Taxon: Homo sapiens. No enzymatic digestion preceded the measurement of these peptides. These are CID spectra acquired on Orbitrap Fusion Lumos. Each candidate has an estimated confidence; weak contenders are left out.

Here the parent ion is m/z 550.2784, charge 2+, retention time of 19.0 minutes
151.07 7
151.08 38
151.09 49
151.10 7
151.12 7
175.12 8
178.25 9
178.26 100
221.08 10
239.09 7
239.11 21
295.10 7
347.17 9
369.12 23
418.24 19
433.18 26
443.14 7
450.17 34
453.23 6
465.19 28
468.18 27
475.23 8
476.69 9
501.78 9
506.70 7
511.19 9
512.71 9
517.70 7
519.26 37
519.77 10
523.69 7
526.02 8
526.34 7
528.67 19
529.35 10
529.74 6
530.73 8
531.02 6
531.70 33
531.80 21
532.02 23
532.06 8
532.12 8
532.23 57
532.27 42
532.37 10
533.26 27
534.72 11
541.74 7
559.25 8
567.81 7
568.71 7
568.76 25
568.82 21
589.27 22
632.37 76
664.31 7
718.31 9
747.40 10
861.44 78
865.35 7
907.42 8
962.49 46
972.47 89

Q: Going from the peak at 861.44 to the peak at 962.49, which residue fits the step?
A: The distance between the peaks is 101.05, which fits the residue mass of threonine (T), 101.05.

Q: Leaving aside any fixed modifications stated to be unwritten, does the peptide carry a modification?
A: No, there is none to report.

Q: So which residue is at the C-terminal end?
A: That is arginine (R).

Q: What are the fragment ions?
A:
m/z 175.12: y1
m/z 418.24: y4
m/z 632.37: y6
m/z 747.40: y7
m/z 861.44: y8
m/z 962.49: y9
m/z 239.11: b2
m/z 468.18: b4
m/z 450.17: b4-H2O
m/z 664.31: b6-H2O
m/z 907.42: b9-H2O

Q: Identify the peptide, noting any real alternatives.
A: HTNDTIGSVR (confidence 0.99)

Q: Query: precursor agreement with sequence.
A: Taking 550.2782 as the calculated m/z, the error equals +0.4 ppm.

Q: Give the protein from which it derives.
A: Ubiquitin carboxyl-terminal hydrolase 9X (USP9X, Q93008), residues 907 to 916 (not unique: other genes encoding it, 1).